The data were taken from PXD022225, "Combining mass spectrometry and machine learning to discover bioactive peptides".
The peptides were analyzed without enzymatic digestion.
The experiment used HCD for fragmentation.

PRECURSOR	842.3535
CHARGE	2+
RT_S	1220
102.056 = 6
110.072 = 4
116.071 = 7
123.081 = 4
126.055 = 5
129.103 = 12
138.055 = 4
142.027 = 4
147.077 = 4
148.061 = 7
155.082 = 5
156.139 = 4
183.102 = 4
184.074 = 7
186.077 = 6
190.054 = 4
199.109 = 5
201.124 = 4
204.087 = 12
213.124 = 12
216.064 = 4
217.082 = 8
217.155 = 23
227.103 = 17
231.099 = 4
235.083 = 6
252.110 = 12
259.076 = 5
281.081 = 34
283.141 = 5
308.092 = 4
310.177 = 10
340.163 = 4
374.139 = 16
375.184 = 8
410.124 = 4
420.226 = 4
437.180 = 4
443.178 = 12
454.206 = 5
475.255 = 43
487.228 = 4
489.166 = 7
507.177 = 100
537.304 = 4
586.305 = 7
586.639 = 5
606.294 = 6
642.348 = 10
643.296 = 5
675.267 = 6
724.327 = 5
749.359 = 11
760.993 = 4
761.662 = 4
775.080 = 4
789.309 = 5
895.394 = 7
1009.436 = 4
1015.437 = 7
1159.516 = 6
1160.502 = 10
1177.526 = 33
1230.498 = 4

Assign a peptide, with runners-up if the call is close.
GPGQNPESQGGPAPEM(+15.99)D, 0.99

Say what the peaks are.
- 507.177: y4
- 281.081: y2
- 1177.526: b13
- 374.139: int(PEM(+15.99))
- 443.178: y4-CH4SO
- 1160.502: b13-NH3
- 217.082: y2-CH4SO
- 489.166: y4-H2O
- 895.394: b9
- 1159.516: b13-H2O
- 675.267: y6
- 102.056: immonium E
- 155.082: b2
- 454.206: b5
- 789.309: y8
- 283.141: int(PGQ)
- 1230.498: y12
- 1009.436: b11
- 340.163: b4
- 437.180: b5-NH3
- 410.124: y3

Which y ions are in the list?
y2, y3, y4, y6, y8 and y12.

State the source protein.
Purkinje cell protein 2 (Pcp2, P12660), residues 32 to 48.